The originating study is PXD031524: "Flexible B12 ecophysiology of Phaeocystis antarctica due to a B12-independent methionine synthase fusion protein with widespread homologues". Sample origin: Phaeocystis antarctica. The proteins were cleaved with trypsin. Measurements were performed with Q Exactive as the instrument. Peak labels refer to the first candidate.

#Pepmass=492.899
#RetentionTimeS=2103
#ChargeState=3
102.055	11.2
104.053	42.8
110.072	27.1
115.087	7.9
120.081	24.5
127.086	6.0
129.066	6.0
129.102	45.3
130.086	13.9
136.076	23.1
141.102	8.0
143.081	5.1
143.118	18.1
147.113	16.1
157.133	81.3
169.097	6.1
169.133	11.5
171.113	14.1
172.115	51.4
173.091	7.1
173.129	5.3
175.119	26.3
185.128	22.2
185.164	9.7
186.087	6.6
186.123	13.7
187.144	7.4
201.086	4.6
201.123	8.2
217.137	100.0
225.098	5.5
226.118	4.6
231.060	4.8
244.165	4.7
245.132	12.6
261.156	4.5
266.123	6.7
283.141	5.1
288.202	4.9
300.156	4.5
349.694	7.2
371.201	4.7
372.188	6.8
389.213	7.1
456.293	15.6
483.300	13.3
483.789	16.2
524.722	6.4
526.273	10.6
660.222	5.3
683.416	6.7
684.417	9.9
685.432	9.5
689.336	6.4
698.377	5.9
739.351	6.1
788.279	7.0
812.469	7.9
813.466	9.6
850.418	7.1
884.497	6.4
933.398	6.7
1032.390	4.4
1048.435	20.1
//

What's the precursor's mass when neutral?
First m/z − 1.00728, then × 3: 1475.675 Da.

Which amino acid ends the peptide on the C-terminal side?
K (lysine).

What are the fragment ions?
a2 217.137, y1-H2O 129.102, immonium M 104.053, immonium H 110.072, immonium Y 136.076, y8 1048.435, y1 147.113, y1-NH3 130.086, b2 245.132, immonium E 102.055, y4 526.273, y3 389.213, y3-NH3 372.188, y7 933.398, y5 689.336, y8^2 524.722, y3-H2O 371.201, AID internal 300.156, y2 261.156

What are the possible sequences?
1. MIAIDDEYHQNK (confidence 99%)

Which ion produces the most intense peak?
The ion a2 accounts for m/z 217.137: the first 2 residues (MI), charge 1+, minus CO.

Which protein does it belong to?
Uncharacterized protein (PANT1444_LOCUS16437, A0A7S0F3D2), residues 287 to 298.